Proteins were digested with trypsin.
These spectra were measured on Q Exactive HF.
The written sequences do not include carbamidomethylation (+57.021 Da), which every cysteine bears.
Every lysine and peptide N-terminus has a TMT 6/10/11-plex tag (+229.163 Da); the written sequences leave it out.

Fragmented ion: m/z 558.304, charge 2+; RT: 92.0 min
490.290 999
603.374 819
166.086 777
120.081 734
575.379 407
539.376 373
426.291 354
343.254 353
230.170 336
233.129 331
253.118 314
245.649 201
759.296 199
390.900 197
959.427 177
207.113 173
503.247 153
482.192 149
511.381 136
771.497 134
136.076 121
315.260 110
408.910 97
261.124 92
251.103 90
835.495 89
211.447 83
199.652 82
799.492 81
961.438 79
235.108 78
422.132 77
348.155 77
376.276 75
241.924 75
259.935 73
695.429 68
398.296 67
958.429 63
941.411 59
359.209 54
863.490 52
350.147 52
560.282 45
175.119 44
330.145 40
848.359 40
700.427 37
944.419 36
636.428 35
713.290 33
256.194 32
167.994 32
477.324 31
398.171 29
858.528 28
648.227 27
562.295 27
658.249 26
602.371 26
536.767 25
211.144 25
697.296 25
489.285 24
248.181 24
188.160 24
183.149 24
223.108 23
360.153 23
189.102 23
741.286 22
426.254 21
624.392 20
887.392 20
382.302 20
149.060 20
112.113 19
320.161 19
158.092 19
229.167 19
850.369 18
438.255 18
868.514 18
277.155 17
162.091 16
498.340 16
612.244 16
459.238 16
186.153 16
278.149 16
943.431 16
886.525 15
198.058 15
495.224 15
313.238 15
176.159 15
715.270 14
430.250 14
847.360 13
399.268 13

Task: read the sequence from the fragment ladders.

Converting the precursor at m/z 558.304 (2+) to neutral mass gives 1114.593 Da.

Take a proton (1.007) as the start and read the b series from the N-terminus:
b1 343.254: +342.247 = L/I with the terminal +229.16
b2 490.290: +147.036 = M(+15.99)
b3 603.374: +113.084 = L/I
b4 700.427: +97.053 = P
b5 863.490: +163.063 = Y
Subtract the last b ion from the whole peptide (MH+, less water): 234.10 = a gap consistent with A + Y, or F + S, or H + P

Reading, N- to C-terminus: LM[+15.9949]LPY[234.10 Da] (unresolved stretches are given as masses). Mass does not tell L from I, so L stands for either.

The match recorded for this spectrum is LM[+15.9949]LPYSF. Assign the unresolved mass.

234.10 Da is SF, whose residues add up to 234.100.
The peptide's calculated mass is 1114.594 Da.

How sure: 0.99
Marked peaks: {"imm(F)": 120.08, "imm(Y)": 136.08, "y1": 166.09, "internal LP-CO": 183.15, "internal LP": 211.14, "internal YS-CO": 223.11, "tag ion": 230.17, "internal PY-CO": 233.13, "y2-H2O": 235.11, "internal YS": 251.10, "y2": 253.12, "internal PY": 261.12, "a1": 315.26, "internal PYS-H2O": 330.15, "b1": 343.25, "internal PYS": 348.16, "y3-H2O": 398.17, "b2-CH4SO": 426.29, "b2": 490.29, "y4-H2O": 495.22, "b3-CH4SO": 539.38, "a3": 575.38, "b3": 603.37, "b4-CH4SO": 636.43, "b4": 700.43, "b5-CH4SO": 799.49, "a5": 835.50, "b5": 863.49, "b6-CH4SO": 886.53}